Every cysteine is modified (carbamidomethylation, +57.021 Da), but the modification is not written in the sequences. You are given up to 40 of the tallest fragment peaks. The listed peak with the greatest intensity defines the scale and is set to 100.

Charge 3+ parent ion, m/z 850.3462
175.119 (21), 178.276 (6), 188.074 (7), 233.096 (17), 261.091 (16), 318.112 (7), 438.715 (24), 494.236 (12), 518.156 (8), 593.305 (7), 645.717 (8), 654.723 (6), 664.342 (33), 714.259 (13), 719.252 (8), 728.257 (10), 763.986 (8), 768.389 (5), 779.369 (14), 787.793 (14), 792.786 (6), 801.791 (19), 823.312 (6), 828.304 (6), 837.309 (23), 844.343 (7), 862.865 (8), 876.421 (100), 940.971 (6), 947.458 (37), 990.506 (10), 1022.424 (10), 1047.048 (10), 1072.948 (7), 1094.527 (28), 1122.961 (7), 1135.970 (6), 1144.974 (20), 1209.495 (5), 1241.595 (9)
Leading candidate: MEGSTGFDGDATTFFAPDAVFGDR and a calcium ion in place of two protons (+37.947 Da), position not fixed by the fragments
Est. probability: 90%
Protein match: DNA replication licensing factor MCM3 (MCM3, P24279)
Peak identities:
175.119 21 y1
178.276 6 unknown
188.074 7 unknown
233.096 17 a2
261.091 16 b2
318.112 7 b3
438.715 24 y8^2+
494.236 12 y4
518.156 8 unknown
593.305 7 y5
645.717 8 unknown
654.723 6 unknown
664.342 33 y6
714.259 13 unknown
719.252 8 unknown
728.257 10 unknown
763.986 8 unknown
768.389 5 unknown
779.369 14 y7
787.793 14 unknown
792.786 6 unknown
801.791 19 unknown
823.312 6 unknown
828.304 6 unknown
837.309 23 unknown
844.343 7 precursor-H2O^3+
862.865 8 y16^2+
876.421 100 y8
940.971 6 unknown
947.458 37 y9
990.506 10 unknown
1022.424 10 y19^2+
1047.048 10 unknown
1072.948 7 y20^2+
1094.527 28 y10
1122.961 7 unknown
1135.970 6 y22-H2O^2+
1144.974 20 y22^2+
1209.495 5 y23^2+
1241.595 9 y11

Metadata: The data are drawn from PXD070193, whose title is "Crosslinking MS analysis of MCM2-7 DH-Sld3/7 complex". The sample was taken from Saccharomyces cerevisiae. Sample conditions: run type: fraction series; material: purified MCM2-7 double hexamer-Sld3/Sld7 protein complex; treatment: BS3 crosslinking; dose: 5 mM BS3; extract: tryptic peptides, size exclusion enriched crosslinked peptides; fraction: SEC fraction 7. enzyme=trypsin. Instrument of acquisition: Orbitrap Fusion Lumos.